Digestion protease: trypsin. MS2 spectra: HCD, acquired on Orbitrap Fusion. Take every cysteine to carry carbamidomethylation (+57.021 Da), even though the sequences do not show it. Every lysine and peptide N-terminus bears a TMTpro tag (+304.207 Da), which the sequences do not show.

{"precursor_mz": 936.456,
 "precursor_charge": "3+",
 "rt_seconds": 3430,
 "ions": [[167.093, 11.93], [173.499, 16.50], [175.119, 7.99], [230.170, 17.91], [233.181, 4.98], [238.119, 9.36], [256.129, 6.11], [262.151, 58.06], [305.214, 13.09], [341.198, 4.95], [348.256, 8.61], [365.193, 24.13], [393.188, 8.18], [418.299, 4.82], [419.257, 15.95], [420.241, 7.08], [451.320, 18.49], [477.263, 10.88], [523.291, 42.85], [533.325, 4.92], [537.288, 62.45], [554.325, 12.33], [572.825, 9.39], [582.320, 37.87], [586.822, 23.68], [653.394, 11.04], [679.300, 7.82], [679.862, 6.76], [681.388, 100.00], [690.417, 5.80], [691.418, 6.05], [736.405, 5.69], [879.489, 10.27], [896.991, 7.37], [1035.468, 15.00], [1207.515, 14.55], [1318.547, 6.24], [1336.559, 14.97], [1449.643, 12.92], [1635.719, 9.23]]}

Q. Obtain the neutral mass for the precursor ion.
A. Computed: 2806.346 Da. Method: (m/z − 1.00728) × 3.

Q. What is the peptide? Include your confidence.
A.
1. NYVPTGHVWLEGDNLENSTDSR (high)

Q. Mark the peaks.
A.
  175.119 y1+
  262.151 y2+
  679.300 y6+
  1035.468 y9+
  1207.515 y11+
  1336.559 y12+
  1449.643 y13+
  1635.719 y14+
  419.257 b1+
  582.320 b2+
  681.388 b3+
  879.489 b5+
  537.288 b7++
  586.822 b8++
  679.862 b9++
  736.405 b10++
  1318.547 y12-H2O+
  554.325 a2+
  653.394 a3+
  238.119 int. PTG-H2O
  256.129 int. PTG
  393.188 int. PTGH
  305.214 tag ion

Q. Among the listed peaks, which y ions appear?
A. y1, y2, y6, y9, y11, y12, y13 and y14.